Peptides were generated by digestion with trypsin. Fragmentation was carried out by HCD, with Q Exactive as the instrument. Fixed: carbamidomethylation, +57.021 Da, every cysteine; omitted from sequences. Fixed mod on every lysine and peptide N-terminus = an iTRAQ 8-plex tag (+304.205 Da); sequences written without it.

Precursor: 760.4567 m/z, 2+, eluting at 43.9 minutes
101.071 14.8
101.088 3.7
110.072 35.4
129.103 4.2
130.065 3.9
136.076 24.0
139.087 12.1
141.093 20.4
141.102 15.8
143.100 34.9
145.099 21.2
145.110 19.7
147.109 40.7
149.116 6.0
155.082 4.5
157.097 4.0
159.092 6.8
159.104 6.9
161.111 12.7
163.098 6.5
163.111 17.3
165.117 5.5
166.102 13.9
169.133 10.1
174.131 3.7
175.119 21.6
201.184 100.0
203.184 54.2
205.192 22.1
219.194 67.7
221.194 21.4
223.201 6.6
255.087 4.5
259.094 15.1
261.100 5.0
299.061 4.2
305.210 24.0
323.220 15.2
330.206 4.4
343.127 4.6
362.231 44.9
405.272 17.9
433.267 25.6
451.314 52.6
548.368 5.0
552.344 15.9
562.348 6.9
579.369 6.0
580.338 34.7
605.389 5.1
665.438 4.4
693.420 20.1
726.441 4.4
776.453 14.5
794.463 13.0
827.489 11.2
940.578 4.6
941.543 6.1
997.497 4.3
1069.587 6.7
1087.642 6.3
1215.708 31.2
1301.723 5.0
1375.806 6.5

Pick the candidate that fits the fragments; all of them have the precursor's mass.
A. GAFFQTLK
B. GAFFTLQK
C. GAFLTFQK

Option C: GAFLTFQK.

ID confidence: 99%
Interpreted peaks:
- Q immonium, 101.071
- intact tag, 305.210
- b1, 362.231
- a2, 405.272
- b2, 433.267
- y1, 451.314
- a3, 552.344
- y2-NH3, 562.348
- y2, 579.369
- b3, 580.338
- b4, 693.420
- y3, 726.441
- b5-H2O, 776.453
- b5, 794.463
- y4, 827.489
- y5, 940.578
- b6, 941.543
- b7, 1069.587
- y6, 1087.642